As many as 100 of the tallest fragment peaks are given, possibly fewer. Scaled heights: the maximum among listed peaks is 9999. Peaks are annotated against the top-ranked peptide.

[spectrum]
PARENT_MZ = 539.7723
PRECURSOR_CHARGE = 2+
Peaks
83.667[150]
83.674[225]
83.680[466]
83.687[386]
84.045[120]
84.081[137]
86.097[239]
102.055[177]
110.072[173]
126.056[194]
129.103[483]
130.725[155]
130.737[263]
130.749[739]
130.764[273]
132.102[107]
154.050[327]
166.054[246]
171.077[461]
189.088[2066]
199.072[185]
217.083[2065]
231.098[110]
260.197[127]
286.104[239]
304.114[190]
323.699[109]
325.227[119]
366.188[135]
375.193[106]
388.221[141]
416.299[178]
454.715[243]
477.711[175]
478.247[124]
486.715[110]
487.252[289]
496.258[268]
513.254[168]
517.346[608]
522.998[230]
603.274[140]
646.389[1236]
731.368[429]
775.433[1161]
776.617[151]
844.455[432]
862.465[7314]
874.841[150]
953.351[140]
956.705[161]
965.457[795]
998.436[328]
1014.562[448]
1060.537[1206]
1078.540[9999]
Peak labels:
  1078.540 precursor
  862.465 y7
  189.088 a2
  217.083 b2
  646.389 y5
  775.433 y6
  517.346 y4
  844.455 y7-H2O
  487.252 y8-H2O^2
  496.258 y8^2
  286.104 b3-H2O
  86.097 immonium L/I
  304.114 b3
  199.072 b2-H2O
  416.299 y3
  102.055 immonium E
  388.221 y6^2
  84.081 immonium K-NH3
  260.197 y2
  84.045 immonium E-H2O
  231.098 internal ET
  323.699 y5^2
  132.102 y1
Sequence: SESEETRKL
Confidence: 99%
Other contenders: none found
Chemical formula: C43H75N13O19
Precursor mass error: -0.2 ppm
Cleavages seen: 8 of 8
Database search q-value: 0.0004
Taxon: Homo sapiens
Precursor neutral mass: 1077.530 Da
Order not fixed by the main ion series: none

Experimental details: Derived from Homo sapiens. These are peptides measured without any protease digest. Spectra from Q Exactive HF.